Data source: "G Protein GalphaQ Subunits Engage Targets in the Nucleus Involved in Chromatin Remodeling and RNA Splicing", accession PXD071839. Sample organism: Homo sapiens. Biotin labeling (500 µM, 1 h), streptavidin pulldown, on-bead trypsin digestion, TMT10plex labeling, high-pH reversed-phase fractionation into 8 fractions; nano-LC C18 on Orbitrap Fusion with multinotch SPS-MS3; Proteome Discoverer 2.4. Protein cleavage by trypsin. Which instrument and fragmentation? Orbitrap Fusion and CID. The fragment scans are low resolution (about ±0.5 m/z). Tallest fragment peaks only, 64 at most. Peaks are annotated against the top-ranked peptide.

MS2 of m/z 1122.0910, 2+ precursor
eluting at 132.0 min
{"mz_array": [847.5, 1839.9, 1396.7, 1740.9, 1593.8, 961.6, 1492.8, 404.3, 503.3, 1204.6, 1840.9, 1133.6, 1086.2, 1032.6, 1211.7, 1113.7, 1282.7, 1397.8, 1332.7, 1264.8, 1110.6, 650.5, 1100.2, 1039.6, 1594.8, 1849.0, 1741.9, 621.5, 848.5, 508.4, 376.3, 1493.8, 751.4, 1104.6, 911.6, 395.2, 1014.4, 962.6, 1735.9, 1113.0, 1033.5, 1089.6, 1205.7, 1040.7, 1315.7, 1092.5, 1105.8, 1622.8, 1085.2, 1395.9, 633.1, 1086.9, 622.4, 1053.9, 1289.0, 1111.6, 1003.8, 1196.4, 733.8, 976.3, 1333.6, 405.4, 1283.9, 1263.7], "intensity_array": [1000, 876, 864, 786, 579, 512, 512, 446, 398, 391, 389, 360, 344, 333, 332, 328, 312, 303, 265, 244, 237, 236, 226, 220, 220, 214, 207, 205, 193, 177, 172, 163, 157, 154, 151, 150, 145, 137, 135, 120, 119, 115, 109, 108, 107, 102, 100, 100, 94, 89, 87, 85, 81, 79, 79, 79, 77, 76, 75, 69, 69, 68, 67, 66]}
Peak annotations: 395.2 y3, 508.4 y4, 621.5 y5, 847.5 y7, 961.6 y8, 1032.6 y9, 1133.6 y10, 1204.6 y11, 1332.7 y12, 1492.8 y13, 1593.8 y14, 1740.9 y15, 1839.9 y16, 404.3 b1, 503.3 b2, 650.5 b3, 751.4 b4, 911.6 b5, 1039.6 b6, 1110.6 b7, 1211.7 b8, 1282.7 b9, 1396.7 b10, 1622.8 b12, 1735.9 b13, 1849.0 b14, 1315.7 y12-NH3, 1092.5 b7-H2O, 376.3 a1, 1113.0 precursor-H2O++, 405.4 b1 13C, 848.5 y7 13C, 962.6 y8 13C, 1033.5 y9 13C, 1040.7 b6 13C, 1111.6 b7 13C, 1205.7 y11 13C, 1333.6 y12 13C, 1397.8 b10 13C, 1594.8 y14 13C, 1741.9 y15 13C, 1840.9 y16 13C
Best candidate: (+304.21)-VVFTC(+57.02)QATANPEILGYR - confident, 99%
Elemental formula: C94[13C]7H160N24[15N]2O29S | Calculated mass: 2242.1741 Da | Share of listed intensity explained: 81% | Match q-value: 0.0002 | Protein: Kin of IRRE-like protein 1 (KIRREL1, Q96J84) | Location: 240-256 | Protein's organism: Homo sapiens | Precursor neutral mass: 2242.167 Da | Residues the ladder does not order: P11-E12, G15-R17